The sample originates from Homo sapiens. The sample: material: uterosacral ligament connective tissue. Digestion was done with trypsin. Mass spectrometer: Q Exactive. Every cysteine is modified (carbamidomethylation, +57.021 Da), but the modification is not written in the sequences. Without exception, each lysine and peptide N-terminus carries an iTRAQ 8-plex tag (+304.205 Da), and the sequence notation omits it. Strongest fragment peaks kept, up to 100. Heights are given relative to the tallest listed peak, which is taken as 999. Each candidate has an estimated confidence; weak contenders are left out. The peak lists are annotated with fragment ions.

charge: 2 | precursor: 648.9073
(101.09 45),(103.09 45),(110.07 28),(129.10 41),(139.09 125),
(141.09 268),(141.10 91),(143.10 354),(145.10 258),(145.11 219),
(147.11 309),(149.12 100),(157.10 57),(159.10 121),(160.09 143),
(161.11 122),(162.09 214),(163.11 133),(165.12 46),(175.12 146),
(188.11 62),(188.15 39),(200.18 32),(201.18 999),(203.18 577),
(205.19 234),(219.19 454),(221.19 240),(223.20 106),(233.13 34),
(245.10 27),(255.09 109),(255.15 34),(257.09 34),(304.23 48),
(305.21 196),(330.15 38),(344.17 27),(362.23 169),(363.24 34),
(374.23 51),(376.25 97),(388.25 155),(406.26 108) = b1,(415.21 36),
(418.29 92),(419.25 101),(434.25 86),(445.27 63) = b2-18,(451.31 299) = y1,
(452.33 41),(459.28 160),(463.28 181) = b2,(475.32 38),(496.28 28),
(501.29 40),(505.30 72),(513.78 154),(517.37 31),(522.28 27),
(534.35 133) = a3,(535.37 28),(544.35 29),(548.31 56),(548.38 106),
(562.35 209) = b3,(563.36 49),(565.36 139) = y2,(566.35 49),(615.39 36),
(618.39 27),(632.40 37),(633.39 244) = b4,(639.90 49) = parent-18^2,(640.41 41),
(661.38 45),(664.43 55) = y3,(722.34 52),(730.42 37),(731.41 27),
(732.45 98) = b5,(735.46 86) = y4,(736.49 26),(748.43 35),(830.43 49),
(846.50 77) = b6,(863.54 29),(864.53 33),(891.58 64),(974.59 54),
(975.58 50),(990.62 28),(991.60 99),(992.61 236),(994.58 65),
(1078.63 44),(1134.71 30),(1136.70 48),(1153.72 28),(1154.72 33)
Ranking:
#1 TGVAVNK | high
Formula: C43[13C]14H101N15[15N]2O16 | Theoretical neutral mass: 1295.8023 Da | Error: -1.7 ppm | Bonds covered: 6 of 6 | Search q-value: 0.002 | Protein: Filamin-A (FLNA, P21333) | Protein's organism: Homo sapiens | Residues whose order the peaks leave open: none